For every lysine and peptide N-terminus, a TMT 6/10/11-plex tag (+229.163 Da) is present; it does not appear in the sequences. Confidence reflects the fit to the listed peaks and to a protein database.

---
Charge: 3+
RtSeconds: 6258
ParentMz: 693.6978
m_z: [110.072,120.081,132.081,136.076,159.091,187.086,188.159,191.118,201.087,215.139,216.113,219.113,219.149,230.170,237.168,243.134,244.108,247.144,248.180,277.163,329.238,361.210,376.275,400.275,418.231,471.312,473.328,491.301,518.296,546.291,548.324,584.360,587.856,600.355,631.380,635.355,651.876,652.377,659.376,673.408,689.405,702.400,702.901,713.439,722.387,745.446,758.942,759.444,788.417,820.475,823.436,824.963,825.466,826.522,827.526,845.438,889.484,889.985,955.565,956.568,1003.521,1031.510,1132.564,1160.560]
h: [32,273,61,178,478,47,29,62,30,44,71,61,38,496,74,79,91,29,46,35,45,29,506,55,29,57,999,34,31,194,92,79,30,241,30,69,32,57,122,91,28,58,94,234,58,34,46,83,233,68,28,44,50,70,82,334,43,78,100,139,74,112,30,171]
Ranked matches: {"MGQLEGWEVFAEPK": 0.99}
Mods: only the fixed ones
Elemental formula: C90[13C]8H149N19[15N]2O26S
Share of listed intensity explained: 67%
Precursor neutral mass: 2078.072 Da
Stretches of unproven order: A11-E12
Assignments: 120.081 Imm-F; 159.091 Imm-W; 191.118 internal-FA-CO; 201.087 internal-AE; 215.139 internal-LE-CO; 216.113 internal-GW-CO; 219.113 internal-FA; 219.149 internal-VF-CO; 230.170 intact tag; 237.168 y2++; 243.134 internal-LE; 244.108 internal-GW; 247.144 internal-VF; 361.210 b1; 376.275 y1; 418.231 b2; 473.328 y2; 518.296 a3; 546.291 b3; 584.360 y3-H2O; 631.380 a4; 659.376 b4; 673.408 y4; 788.417 b5; 820.475 y5; 845.438 b6; 1003.521 a7; 1031.510 b7; 1132.564 a8; 1160.560 b8
Likely also present: VAAEILEIADTSSGDK (3+), giving 400.275 b2; 471.312 b3; 491.301 y2; 548.324 y3; 600.355 b4; 635.355 y4; 713.439 b5; 722.387 y5; 823.436 y6; 826.522 b6; 955.565 b7

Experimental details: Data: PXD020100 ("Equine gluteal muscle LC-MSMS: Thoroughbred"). Sample origin: Equus caballus. Conditions of this sample: strain: Thoroughbred; material: gluteus medius muscle; mixed groups: 5 RER-susceptible and 5 control horses in one TMT11 multiplex. Enzymatic digestion was performed using trypsin. Instrument of acquisition: Q Exactive HF.